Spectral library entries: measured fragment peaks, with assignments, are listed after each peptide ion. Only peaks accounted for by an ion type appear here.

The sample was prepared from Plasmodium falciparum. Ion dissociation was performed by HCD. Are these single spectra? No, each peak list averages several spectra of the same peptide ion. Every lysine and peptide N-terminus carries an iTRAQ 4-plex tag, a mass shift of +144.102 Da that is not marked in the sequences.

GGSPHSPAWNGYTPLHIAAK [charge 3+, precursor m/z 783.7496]
433.290   100% = y3
546.374   69% = y4
291.215   64% = y1
893.571   44% = y7
580.297   41% = b5
667.329   39% = b6
362.253   38% = y2
683.434   38% = y5
110.072   37% = imm H
649.319   32% = b6-H2O
552.302   22% = a5
346.185   21% = b3
418.213   21% = b8++
639.334   20% = a6
328.174   19% = b3-H2O
342.220   19% = y5++
136.076   19% = imm Y
145.108   17% = whole tag
235.120   16% = internal PH
334.168   16% = b6++
447.289   15% = y7++
835.420   14% = b8
223.156   13% = internal LH-CO
251.151   13% = internal LH
159.092   11% = imm W
348.204   10% = internal PLH
720.333   9% = b13-NH3++
994.617   9% = y8
290.652   9% = b5++
382.694   9% = b7++
778.078   9% = precursor-NH3+++
497.812   8% = y8++
443.239   8% = b4
796.519   8% = y6
318.191   8% = a3
511.253   7% = b9++
603.365   6% = internal PLHIAA
532.325   6% = internal PLHIA
169.097   6% = internal PA
409.208   6% = b8-H2O++
588.276   6% = b11-NH3++
373.689   6% = b7-H2O++
461.288   5% = internal PLHI
259.152   5% = b2
425.228   5% = b4-H2O
141.102   4% = internal PA-CO
256.130   4% = internal SPA
238.119   4% = internal SPA-H2O
Assignment confidence: 99%

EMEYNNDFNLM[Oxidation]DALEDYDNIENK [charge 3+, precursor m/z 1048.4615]
291.216   100% = y1
405.260   68% = y2
534.238   55% = b3
136.076   50% = imm Y
534.304   44% = y3
145.109   38% = whole tag
1040.415   37% = b7
697.302   29% = b4
761.432   24% = y5
516.293   22% = y3-H2O
228.135   22% = internal NL
811.345   21% = b5
274.153   19% = b1
200.140   19% = internal NL-CO
230.078   18% = internal ND
263.070   17% = internal M[Oxidation]D
876.461   16% = y6
245.078   15% = internal ED
388.233   15% = y2-NH3
405.195   15% = b2
229.094   15% = internal NN
647.388   14% = y4
1301.526   14% = b9
243.134   13% = internal LE
1039.526   13% = y7
925.389   13% = b6
244.093   13% = internal EN
262.119   12% = internal FN
1154.550   12% = y8
334.108   12% = internal M[Oxidation]DA
217.082   11% = internal ED-CO
215.140   10% = internal LE-CO
1023.390   10% = b7-NH3
376.155   10% = internal LM[Oxidation]D
1283.604   9% = y9
226.083   9% = internal EN-H2O
246.158   9% = a1
216.099   9% = internal EN-CO
202.083   9% = internal ND-CO
1187.483   8% = b8
744.404   8% = y5-NH3
669.304   8% = a4
Assignment confidence: 99%